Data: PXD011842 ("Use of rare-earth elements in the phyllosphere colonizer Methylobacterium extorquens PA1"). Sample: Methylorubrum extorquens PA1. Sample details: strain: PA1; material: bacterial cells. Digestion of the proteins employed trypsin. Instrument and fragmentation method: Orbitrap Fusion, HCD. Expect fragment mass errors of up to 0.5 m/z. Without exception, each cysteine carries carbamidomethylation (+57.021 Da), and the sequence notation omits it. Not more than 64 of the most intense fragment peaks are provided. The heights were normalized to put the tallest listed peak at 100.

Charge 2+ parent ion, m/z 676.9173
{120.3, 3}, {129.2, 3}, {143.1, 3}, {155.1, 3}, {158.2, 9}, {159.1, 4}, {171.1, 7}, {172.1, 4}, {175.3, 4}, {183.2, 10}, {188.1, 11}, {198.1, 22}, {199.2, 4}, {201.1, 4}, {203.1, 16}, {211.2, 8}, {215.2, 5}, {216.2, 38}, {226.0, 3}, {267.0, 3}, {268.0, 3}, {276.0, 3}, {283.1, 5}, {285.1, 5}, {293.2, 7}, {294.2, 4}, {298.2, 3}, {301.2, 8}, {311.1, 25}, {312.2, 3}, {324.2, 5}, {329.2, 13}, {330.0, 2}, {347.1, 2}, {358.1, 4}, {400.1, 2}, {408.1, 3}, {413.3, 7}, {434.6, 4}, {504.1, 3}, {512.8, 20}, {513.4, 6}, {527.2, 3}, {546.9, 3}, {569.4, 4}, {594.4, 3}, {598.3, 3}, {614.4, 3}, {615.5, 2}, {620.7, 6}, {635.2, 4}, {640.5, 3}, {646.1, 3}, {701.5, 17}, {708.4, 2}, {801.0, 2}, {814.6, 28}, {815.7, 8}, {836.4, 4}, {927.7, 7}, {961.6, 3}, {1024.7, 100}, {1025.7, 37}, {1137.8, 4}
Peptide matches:
- NTIPILSNVLLR, 99%
Calculated mass: 1351.8187 Da
Backbone bonds with an ion: 7 of 11
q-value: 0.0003
Neutral mass: 1351.820 Da
Order not fixed by the main ion series: N1-T2, N8-L11
Fragment ions: 1024.7 y(9), 216.2 b(2), 1025.7 y(9) iso1, 814.6 y(7), 311.1 b(3)-H2O, 198.1 b(2)-H2O, 512.8 y(9) 2+, 701.5 y(6), 329.2 b(3), 188.1 a(2), 158.2 y(1)-NH3, 301.2 a(3), 815.7 y(7) iso1, 927.7 y(8), 175.3 y(1), 1137.8 y(10), 836.4 b(8)-NH3, 569.4 y(10) 2+, 614.4 y(5)